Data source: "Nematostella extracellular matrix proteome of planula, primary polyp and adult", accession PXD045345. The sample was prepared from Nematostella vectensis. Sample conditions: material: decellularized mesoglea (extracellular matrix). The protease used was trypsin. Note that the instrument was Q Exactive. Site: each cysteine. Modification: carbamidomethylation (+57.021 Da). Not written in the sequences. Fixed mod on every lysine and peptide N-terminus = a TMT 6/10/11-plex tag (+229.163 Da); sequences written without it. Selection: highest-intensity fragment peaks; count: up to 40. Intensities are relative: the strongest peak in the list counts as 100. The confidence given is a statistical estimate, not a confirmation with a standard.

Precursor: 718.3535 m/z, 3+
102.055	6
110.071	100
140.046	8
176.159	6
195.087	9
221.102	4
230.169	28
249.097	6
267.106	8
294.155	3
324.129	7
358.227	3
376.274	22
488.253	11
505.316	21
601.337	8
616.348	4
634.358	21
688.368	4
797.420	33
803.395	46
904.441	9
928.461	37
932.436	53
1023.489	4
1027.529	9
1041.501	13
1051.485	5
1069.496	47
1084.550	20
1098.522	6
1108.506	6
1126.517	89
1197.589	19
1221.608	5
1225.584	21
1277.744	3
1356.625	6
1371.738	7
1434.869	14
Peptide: EEISDEHGVMYEEK - 99%
Elemental formula: C87[13C]8H147N19[15N]2O33S; Precursor error: -0.6 ppm; Bonds covered: 12 of 13; Source protein: Hyaluronan/mRNA-binding protein domain-containing protein (NEMVEDRAFT_v1g240667, A7RTY8); Protein positions: 307-320; Species: Nematostella vectensis; Measured neutral mass: 2152.039 Da; Order not shown by the fragments: E1-E2
Peak identities: 376.274 -> y1; 505.316 -> y2; 634.358 -> y3; 797.420 -> y4; 928.461 -> y5; 1027.529 -> y6; 1084.550 -> y7; 1221.608 -> y8; 488.253 -> b2; 601.337 -> b3; 688.368 -> b4; 803.395 -> b5; 932.436 -> b6; 1069.496 -> b7; 1126.517 -> b8; 1225.584 -> b9; 1356.625 -> b10; 616.348 -> y3-H2O; 1051.485 -> b7-H2O; 1108.506 -> b8-H2O; 904.441 -> a6; 1041.501 -> a7; 1098.522 -> a8; 1197.589 -> a9; 195.087 -> int(HG); 249.097 -> int(EH-H2O); 267.106 -> int(EH); 294.155 -> int(HGV); 324.129 -> int(EHG); 102.055 -> immonium E; 110.071 -> immonium H; 230.169 -> intact tag